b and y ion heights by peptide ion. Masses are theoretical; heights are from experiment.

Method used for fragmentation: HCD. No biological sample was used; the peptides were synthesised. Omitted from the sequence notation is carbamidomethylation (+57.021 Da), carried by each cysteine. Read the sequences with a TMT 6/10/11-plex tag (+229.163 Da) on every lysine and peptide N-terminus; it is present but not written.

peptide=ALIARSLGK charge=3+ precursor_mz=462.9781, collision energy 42
301.207/51 = b1
376.276/22 = y1
377.760/17 = b5^2
395.261/3 = y5^2
414.291/100 = b2
421.276/3 = b6^2
430.779/4 = y6^2
433.297/97 = y2
487.321/6 = y7^2
506.329/4 = b8^2
527.375/62 = b3
543.863/9 = y8^2
546.381/26 = y3
598.413/25 = b4
633.413/39 = y4
860.552/2 = y6
1011.651/1 = b8

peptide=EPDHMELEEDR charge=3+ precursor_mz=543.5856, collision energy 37
175.119/24 = y1
290.146/14 = y2
354.679/56 = b4^2
359.213/19 = b1
419.188/9 = y3
420.200/8 = b5^2
456.266/2 = b2
484.721/17 = b6^2
529.732/4 = y8^2
541.263/2 = b7^2
548.231/13 = y4
571.292/100 = b3
605.784/1 = b8^2
635.772/2 = y10^2
661.315/27 = y5
708.351/18 = b4
790.358/37 = y6
839.392/1 = b5
921.398/26 = y7
1058.457/1 = y8

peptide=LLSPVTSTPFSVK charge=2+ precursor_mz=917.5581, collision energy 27
343.254/56 = b1
376.276/48 = y1
456.338/66 = b2
475.344/11 = y2
543.370/100 = b3
562.376/14 = y3
646.377/3 = y10^2
739.492/17 = b5
746.435/1 = y12^2
806.497/41 = y5
840.539/11 = b6
907.545/9 = y6
927.571/8 = b7
994.577/9 = y7
1028.619/14 = b8
1095.625/9 = y8
1272.740/2 = b10
1291.746/24 = y10
1359.772/3 = b11
1378.778/12 = y11
1458.841/2 = b12
1491.862/7 = y12

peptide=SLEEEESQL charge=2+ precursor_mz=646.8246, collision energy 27
132.102/4 = y1
260.160/20 = y2
317.202/2 = b1
347.193/11 = y3
430.286/16 = b2
476.235/2 = y4
559.329/45 = b3
688.371/64 = b4
817.414/97 = b5
946.457/100 = b6
1033.489/38 = b7
1161.547/8 = b8

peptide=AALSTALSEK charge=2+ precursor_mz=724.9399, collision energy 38
301.207/73 = b1
372.244/100 = b2
376.276/86 = y1
485.328/67 = b3
505.318/25 = y2
539.321/2 = y8^2
572.361/38 = b4
592.350/66 = y3
673.408/34 = b5
705.434/36 = y4
744.445/58 = b6
776.472/30 = y5
857.529/41 = b7
877.519/26 = y6
944.561/14 = b8
964.551/42 = y7
1073.604/14 = b9
1077.635/20 = y8
1148.672/23 = y9